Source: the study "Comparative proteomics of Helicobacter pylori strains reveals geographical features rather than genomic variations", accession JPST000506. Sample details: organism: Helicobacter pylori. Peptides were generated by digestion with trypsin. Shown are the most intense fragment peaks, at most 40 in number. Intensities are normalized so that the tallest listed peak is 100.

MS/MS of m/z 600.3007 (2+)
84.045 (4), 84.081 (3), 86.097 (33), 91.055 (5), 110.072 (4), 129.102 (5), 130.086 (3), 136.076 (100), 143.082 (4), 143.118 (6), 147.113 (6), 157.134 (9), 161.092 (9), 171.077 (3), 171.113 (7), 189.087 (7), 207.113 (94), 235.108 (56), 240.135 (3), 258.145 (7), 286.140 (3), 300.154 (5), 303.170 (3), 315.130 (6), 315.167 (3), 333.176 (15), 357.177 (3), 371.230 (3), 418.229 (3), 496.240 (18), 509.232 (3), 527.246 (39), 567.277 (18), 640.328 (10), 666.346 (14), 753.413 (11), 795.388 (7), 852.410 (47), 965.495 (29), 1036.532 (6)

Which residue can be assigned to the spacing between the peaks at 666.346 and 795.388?
A residue mass of 129.043, that of glutamate (E), matches the observed gap of 129.042.

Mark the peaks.
84.045 (immonium E-H2O), 84.081 (immonium K-NH3), 86.097 (immonium L/I), 129.102 (y(1)-H2O), 130.086 (y(1)-NH3), 136.076 (immonium Y), 143.118 (internal LG-CO), 147.113 (y(1)), 171.113 (internal LG), 207.113 (a(2)), 235.108 (b(2)), 258.145 (y(2)-H2O), 286.140 (internal GEV), 300.154 (internal LGE), 315.167 (y(3)-H2O), 333.176 (y(3)), 357.177 (internal GEVA), 496.240 (y(4)), 567.277 (y(5)), 666.346 (y(6)), 795.388 (y(7)), 852.410 (y(8)), 965.495 (y(9)), 1036.532 (y(10))

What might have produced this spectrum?
YALGEVAYGEK
Est. probability: 0.99

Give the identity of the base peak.
The signal at m/z 136.076 corresponds to immonium Y, namely the immonium ion of tyrosine.

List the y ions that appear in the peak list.
y1, y3, y4, y5, y6, y7, y8, y9 and y10.

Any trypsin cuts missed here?
Zero.